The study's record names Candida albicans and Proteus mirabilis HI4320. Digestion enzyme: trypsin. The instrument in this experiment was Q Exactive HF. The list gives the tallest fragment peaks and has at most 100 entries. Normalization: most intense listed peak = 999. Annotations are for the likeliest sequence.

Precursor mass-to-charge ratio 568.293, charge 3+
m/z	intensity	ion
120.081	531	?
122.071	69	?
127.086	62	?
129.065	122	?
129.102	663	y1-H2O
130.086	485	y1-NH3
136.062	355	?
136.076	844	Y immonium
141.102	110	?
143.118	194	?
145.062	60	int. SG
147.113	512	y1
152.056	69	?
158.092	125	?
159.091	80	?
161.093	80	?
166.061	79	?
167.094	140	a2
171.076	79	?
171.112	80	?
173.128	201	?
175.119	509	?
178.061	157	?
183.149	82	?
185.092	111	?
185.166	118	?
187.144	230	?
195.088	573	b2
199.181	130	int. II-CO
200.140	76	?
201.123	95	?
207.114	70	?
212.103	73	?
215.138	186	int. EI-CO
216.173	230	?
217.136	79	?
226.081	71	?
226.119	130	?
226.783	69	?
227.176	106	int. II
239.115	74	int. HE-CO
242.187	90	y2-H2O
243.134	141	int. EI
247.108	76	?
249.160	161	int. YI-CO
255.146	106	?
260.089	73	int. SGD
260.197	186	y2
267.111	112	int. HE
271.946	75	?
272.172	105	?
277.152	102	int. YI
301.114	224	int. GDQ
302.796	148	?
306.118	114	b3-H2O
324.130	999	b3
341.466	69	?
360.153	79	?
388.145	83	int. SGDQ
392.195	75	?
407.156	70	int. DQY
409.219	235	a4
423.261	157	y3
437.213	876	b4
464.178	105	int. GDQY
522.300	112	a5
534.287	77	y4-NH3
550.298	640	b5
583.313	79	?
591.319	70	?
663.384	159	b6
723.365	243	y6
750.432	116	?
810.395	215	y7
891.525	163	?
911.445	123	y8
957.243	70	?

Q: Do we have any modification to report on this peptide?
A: No, none.

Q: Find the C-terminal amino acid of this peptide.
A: Lysine, symbol K.

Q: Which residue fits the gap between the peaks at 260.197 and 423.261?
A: Delta = 163.064; match: tyrosine (Y) (residue mass 163.063).

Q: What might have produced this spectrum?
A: GHEIIIETSGDQYIK
Estimated probability: 99%